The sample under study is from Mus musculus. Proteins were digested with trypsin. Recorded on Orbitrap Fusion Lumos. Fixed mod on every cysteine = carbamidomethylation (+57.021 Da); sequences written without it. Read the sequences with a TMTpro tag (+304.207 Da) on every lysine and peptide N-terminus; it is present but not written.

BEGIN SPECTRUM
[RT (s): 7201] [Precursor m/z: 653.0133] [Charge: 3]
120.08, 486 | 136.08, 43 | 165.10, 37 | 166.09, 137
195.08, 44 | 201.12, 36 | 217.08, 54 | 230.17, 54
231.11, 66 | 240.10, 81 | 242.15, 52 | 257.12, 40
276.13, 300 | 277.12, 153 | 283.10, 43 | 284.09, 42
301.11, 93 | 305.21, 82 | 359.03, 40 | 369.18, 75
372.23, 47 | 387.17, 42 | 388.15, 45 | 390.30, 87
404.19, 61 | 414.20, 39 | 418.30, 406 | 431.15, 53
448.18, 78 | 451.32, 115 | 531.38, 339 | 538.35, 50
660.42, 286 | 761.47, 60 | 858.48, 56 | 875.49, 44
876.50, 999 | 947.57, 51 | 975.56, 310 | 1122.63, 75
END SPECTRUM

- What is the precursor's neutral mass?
  1956.018 Da [(m/z − 1.00728) × 3].

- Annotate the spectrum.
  [(120.08, "imm F"), (166.09, "y1"), (217.08, "internal TD"), (242.15, "internal IQ"), (257.12, "internal QQ"), (276.13, "y2-H2O"), (277.12, "y2-NH3"), (301.11, "internal QGD"), (305.21, "cleaved tag"), (390.30, "a1"), (404.19, "y3-H2O"), (414.20, "internal QGDI"), (418.30, "b1"), (448.18, "internal FQGD"), (531.38, "b2"), (660.42, "b3"), (761.47, "b4"), (858.48, "b5-H2O"), (876.50, "b5"), (947.57, "a6"), (975.56, "b6"), (1122.63, "b7")]

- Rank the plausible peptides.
  ILETDVFQGDIQQF
Confidence: secure, 99%